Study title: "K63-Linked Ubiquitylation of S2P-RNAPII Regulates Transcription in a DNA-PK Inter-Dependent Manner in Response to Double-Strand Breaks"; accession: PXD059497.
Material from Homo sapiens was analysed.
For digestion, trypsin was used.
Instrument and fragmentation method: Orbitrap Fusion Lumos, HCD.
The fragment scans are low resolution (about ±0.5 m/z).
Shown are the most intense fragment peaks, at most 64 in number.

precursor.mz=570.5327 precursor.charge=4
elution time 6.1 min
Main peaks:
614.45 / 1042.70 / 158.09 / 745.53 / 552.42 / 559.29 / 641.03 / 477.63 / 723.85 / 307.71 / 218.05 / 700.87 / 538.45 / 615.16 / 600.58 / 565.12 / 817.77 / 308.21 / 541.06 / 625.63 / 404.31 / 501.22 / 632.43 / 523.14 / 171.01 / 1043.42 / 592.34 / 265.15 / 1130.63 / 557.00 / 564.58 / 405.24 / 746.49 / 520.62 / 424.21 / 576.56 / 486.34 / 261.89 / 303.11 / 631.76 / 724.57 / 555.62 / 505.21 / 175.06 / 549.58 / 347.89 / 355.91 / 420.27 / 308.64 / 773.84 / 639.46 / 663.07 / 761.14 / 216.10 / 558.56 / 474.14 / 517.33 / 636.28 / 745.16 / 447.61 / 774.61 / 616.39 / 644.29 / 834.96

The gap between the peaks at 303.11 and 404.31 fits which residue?
The separation is 101.20, consistent with threonine (T) at residue mass 101.05.

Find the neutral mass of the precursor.
Multiplying (m/z − 1.00728) by 4 gives a neutral mass of 2278.102 Da.

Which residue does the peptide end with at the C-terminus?
Lysine, written K.

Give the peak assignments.
303.11 y2+ | 404.31 y3+ | 517.33 y4+ | 614.45 y5+ | 307.71 y5++ | 1042.70 y9+ | 420.27 y11+++ | 723.85 y13++ | 773.84 y14++ | 817.77 y15++ | 641.03 y18+++ | 158.09 a2+

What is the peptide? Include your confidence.
1. NASSSQASTSTKSPSEDPLTRK	99%

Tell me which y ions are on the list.
y2, y3, y4, y5, y9, y11, y13, y14, y15 and y18.

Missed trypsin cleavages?
The count is 2, after K12 and R21.

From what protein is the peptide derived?
Melanoma-associated antigen B2 (MAGEB2, O15479), residues 93 to 114.